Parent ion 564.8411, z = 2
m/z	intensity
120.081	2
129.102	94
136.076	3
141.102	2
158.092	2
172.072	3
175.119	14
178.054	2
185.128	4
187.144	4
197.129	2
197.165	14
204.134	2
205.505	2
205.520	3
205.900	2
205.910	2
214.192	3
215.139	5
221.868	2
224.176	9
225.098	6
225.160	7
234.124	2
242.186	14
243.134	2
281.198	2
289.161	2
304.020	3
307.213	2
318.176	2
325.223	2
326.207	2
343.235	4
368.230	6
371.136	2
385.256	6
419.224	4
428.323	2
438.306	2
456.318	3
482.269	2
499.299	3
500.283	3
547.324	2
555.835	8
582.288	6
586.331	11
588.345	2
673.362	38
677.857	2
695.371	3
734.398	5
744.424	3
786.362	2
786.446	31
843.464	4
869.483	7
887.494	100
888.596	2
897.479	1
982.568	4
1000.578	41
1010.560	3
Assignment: KLTLSSNPLR (99%)
PTMs: none
Chemical formula: C49H89N15O15
Theoretical neutral mass: 1127.6663 Da
Error: +1.2 ppm
Share of listed intensity explained: 63%
Source protein: NACHT, LRR and PYD domains-containing protein 11 (NLRP11, P59045)
Position in protein: 750-759
Fragment ions:
175.119  y1
385.256  y3
499.299  y4
586.331  y5
673.362  y6
786.446  y7
887.494  y8
1000.578  y9
242.186  b2
343.235  b3
456.318  b4
744.424  b7
158.092  y1-NH3
368.230  y3-NH3
482.269  y4-NH3
869.483  y8-H2O
982.568  y9-H2O
224.176  b2-H2O
225.160  b2-NH3
325.223  b3-H2O
326.207  b3-NH3
438.306  b4-H2O
214.192  a2
428.323  a4
555.835  prec-H2O++
187.144  internal LT-CO
197.129  internal LT-H2O
215.139  internal LT
Further peaks fit a co-eluting peptide: GNNFLYTNGK [z=2] - b2 172.072, y2 204.134, y3 318.176, y4 419.224, y5 582.288, y6 695.371

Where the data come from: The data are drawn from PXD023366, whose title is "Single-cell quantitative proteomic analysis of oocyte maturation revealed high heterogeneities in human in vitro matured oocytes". Biological source: Homo sapiens. Conditions of this sample: material: oocyte (single cell); time: metaphase II; treatment: in vitro maturation. The peptides result from digestion with trypsin. The fragmentation method was HCD, and the measurements were made on Q Exactive HF.